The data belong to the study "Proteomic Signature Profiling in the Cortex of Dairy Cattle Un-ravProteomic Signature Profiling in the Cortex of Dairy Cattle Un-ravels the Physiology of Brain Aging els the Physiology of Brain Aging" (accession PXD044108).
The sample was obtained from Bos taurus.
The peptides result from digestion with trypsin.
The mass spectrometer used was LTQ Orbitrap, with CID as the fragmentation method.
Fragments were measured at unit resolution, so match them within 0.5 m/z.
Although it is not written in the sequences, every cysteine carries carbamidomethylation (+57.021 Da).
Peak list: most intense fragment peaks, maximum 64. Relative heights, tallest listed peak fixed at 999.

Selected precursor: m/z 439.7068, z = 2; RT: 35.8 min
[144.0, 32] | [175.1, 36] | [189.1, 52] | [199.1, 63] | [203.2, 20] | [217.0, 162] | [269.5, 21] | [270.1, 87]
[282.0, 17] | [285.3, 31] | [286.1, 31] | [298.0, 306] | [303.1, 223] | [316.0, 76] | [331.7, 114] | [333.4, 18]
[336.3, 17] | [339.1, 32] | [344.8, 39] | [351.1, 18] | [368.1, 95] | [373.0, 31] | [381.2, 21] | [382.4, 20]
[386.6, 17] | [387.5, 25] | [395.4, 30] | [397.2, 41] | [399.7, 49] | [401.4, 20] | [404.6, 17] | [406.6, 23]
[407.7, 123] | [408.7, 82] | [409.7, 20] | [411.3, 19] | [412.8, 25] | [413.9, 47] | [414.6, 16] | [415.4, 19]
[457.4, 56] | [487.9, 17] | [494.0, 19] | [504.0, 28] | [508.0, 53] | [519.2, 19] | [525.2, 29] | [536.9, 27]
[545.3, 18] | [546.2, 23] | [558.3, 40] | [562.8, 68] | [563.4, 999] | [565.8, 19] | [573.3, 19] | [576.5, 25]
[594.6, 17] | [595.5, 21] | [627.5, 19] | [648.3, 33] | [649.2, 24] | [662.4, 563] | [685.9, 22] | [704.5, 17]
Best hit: DTVMEQR [high]
Theoretical neutral mass: 877.3964 Da
Error: +3.0 ppm
Intensity explained: 62%
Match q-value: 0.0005
Protein: Microtubule associated protein 1A (MAP1A, A0A3Q1M9Z4)
Residues: 1611-1617
Organism: Bos taurus
Stretches of unproven order: D1-T2, M4-E5
Annotation: {"y1": 175.1, "y2": 303.1, "y4": 563.4, "y5": 662.4, "y5^2": 331.7, "b2": 217.0, "b3": 316.0, "y4-NH3": 546.2, "b2-H2O": 199.1, "b3-H2O": 298.0, "b5-H2O": 558.3, "a2": 189.1}